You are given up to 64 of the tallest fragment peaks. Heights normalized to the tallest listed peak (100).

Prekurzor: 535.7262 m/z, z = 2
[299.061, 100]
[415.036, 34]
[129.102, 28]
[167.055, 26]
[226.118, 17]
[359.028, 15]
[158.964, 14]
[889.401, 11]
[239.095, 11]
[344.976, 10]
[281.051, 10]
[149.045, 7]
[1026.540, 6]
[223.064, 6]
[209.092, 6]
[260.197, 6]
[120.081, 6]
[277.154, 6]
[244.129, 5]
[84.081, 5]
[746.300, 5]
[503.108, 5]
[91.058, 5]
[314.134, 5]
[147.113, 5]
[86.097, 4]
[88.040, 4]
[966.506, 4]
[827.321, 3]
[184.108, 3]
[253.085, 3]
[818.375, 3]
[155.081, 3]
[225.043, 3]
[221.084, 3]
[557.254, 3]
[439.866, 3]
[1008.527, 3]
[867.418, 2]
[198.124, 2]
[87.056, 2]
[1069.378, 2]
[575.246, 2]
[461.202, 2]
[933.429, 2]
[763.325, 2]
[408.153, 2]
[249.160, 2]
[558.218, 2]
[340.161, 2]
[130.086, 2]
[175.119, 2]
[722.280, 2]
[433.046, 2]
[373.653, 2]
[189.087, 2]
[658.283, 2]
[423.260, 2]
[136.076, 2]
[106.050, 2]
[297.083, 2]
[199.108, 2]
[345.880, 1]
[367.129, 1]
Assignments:
y1 +S: 106.05
y2 +M(ox): 253.09
y3 +N: 367.13
y7: 827.32
b2 +DK: 244.13
b5 +PTD: 557.25
b7 +FN: 818.38
y2-CH4SO: 189.09
y7-CH4SO: 763.33
b2-H2O: 226.12
a1: 88.04
K-NH3 immonium: 84.08
N immonium: 87.06
F immonium: 120.08
Proposed peptide: DKPTDFNM(ox)S
Conf.: 70%
Observed mass: 1069.438 Da

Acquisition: In terms of species, the sample is from Nitrososphaera viennensis EN76. Conditions of this sample: strain: EN76; material: membrane fraction; medium: freshwater medium with ammonium chloride and pyruvate; setting: continuous bioreactor culture; extract: n-dodecyl-beta-D-maltoside solubilised membrane proteins, gel bands. Proteolysis: trypsin. Instrument: Q Exactive HF. These are deconvoluted peaks, so an ion of higher charge, the precursor included, can appear at its 1+ m/z.